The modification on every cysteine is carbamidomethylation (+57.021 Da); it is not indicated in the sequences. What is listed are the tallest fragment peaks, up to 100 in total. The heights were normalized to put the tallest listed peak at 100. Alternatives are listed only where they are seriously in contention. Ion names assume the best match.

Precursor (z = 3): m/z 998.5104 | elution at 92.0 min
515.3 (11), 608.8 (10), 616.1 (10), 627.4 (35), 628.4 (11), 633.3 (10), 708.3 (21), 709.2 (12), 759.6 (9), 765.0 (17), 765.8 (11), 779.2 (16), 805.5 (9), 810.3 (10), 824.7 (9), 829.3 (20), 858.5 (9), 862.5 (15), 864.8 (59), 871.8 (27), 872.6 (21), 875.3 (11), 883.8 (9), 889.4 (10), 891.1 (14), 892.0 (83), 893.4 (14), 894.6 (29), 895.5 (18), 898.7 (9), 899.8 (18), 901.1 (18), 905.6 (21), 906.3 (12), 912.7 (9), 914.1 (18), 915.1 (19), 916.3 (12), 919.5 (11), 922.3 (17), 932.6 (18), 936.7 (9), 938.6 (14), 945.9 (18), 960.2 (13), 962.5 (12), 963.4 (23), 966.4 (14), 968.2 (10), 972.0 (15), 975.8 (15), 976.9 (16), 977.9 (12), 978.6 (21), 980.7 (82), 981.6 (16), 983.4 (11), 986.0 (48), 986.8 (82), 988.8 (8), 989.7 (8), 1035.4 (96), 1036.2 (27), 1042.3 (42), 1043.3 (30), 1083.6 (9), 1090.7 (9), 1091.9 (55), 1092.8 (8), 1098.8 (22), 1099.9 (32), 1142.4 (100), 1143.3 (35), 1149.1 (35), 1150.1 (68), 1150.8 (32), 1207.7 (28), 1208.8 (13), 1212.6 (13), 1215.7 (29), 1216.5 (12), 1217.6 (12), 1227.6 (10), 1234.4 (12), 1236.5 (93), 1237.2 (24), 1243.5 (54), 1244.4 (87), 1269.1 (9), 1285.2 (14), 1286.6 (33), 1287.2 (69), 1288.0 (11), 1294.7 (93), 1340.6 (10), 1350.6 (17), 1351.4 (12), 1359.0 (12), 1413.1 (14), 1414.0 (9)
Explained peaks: 627.4 [y5+], 765.0 [y13++], 829.3 [y14++ +Q], 864.8 [y15++ +A], 914.1 [y16++ +V], 1035.4 [y18++ +NQ], 1091.9 [y19++ +L], 1142.4 [y20++ +T], 1215.7 [y21++ +M(+15.99)], 1244.4 [y22++ +G], 1294.7 [y23++ +T], 1359.0 [y24++ +Q], 889.4 [b16++], 628.4 [y5+ M+1]
Likeliest peptide: YNQTGM(+15.99)TLNQVAQIQAGLQYKPQVQR
Reliability: 0.50
Other possibilities: YNQTGM(+15.99)TLNQVAQLQAGLQYKPQVQR (confidence 0.50)
Mass alone cannot separate the I and L versions.
Precursor neutral mass: 2992.509 Da

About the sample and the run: In terms of species, the sample is from Staphylococcus aureus subsp. aureus str. Newman. Conditions of this sample: strain: Newman; material: cells; medium: chemically defined medium without methionine; treatment: methionine addition after methionine deprivation; dose: 10 mM methionine; time: 60 min after methionine addition; method: Orbitrap Elite, label-free. The enzyme used for digestion was trypsin. The technique used to fragment the peptides was CID. Fragment tolerance: 0.5 m/z.